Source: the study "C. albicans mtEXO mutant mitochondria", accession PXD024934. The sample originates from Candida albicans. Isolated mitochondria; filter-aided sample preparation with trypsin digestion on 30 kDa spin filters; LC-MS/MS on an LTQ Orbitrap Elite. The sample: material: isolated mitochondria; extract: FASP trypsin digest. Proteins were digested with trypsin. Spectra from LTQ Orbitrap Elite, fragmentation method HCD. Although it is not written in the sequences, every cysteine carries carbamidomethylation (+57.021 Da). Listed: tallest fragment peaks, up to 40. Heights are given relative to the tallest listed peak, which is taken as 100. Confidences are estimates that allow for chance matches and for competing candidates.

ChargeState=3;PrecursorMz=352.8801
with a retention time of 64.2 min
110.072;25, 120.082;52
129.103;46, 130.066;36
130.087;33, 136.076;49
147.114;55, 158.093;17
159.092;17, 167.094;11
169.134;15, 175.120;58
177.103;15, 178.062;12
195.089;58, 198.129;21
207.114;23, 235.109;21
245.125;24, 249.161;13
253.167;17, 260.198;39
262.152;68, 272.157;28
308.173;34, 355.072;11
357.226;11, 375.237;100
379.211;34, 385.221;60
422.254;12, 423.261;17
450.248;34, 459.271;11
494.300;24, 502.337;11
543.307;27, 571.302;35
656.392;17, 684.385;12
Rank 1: GHIAALAYLK
Posterior probability: 99%
Not ruled out: none close
PTMs: none
Chemical formula: C50H81N13O12
Error: +5.4 ppm
Explained intensity: 51%
Bond coverage: 8 of 9
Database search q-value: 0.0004
From protein: Bifunctional protein GAL10 (GAL10, A0A1D8PCN0)
Residues: 250-259
Species: Candida albicans
Order not fixed by the main ion series: G1-H2
Fragment matches: 147.114 [y1], 260.198 [y2], 423.261 [y3], 494.300 [y4], 375.237 [y7(2+)], 195.089 [b2], 308.173 [b3], 379.211 [b4], 450.248 [b5], 129.103 [y1-H2O], 130.087 [y1-NH3], 167.094 [a2], 422.254 [a5], 207.114 [int. AY-CO], 235.109 [int. AY], 110.072 [immonium H], 136.076 [immonium Y]